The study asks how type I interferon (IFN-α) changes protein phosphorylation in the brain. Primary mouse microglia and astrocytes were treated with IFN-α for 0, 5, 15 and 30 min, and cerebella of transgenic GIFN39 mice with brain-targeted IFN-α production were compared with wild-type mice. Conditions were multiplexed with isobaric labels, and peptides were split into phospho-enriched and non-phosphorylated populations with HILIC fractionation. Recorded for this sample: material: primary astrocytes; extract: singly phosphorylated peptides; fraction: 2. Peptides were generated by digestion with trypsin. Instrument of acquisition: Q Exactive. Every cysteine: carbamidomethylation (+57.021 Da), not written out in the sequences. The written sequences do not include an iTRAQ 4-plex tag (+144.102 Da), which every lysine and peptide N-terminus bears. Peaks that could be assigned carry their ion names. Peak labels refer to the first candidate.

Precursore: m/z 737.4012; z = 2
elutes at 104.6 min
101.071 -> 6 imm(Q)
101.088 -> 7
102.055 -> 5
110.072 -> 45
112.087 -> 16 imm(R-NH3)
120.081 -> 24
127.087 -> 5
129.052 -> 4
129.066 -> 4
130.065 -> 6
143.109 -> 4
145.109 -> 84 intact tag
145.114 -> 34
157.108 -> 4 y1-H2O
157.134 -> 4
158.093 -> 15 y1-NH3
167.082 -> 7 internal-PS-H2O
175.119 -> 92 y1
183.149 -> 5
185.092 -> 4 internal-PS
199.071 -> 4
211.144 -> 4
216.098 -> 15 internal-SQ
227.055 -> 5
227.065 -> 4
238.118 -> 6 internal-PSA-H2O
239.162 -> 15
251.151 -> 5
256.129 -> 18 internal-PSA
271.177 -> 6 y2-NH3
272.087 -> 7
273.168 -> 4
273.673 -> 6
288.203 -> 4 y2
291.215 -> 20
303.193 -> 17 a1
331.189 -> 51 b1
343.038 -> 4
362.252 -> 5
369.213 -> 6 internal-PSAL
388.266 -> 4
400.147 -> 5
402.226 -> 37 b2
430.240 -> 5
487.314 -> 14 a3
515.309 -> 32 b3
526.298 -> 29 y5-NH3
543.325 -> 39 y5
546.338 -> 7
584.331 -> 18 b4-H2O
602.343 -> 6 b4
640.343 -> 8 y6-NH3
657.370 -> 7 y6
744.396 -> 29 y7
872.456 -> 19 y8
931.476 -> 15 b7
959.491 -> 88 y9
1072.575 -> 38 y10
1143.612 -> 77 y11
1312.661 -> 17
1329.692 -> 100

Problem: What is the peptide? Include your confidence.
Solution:
#1 WALSQSNPSALR (0.99)